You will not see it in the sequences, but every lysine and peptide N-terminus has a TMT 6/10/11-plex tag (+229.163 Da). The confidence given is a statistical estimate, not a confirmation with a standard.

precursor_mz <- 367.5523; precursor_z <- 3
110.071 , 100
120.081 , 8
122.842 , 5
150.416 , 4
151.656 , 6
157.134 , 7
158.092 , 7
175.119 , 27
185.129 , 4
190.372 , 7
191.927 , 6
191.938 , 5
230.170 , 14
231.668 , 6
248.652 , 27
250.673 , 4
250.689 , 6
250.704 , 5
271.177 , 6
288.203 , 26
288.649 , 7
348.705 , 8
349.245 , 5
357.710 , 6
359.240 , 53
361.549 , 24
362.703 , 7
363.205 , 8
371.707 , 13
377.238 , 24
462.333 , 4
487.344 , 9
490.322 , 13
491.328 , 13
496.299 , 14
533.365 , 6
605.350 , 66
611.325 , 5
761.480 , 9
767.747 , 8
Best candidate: FIDHALR (99%)
Molecular formula: C48[13C]4H82N13[15N]O12
Calculated mass: 1099.6341 Da
Precursor error: +0.9 ppm
Intensity explained: 76%
Bonds covered: 6 of 6
Taxon: Lacticaseibacillus rhamnosus
Measured neutral mass: 1099.635 Da
Order not fixed by the main ion series: none
Labelled peaks: imm H at 110.071, imm F at 120.081, AL-CO internal at 157.134, y1-NH3 at 158.092, y1 at 175.119, AL internal at 185.129, tag ion at 230.170, y4^2 at 248.652, y2-NH3 at 271.177, y2 at 288.203, a1 at 349.245, y3 at 359.240, precursor-H2O^3 at 361.549, b4^2 at 371.707, b1 at 377.238, b2 at 490.322, y4 at 496.299, b3 at 605.350, y5 at 611.325

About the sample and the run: The sample under study is from Lacticaseibacillus rhamnosus. Experimental condition: strain: BS-Pro-8 (KCTC 15876BP); material: bacterial vesicles (extracellular vesicles and cell-derived vesicles, pooled); method: TMT 6-plex, nano-LC C18, Orbitrap Exploris 480; tmt channels: extracellular vesicles and cell-derived vesicles. Digestion protease: trypsin. Precursors were fragmented using HCD.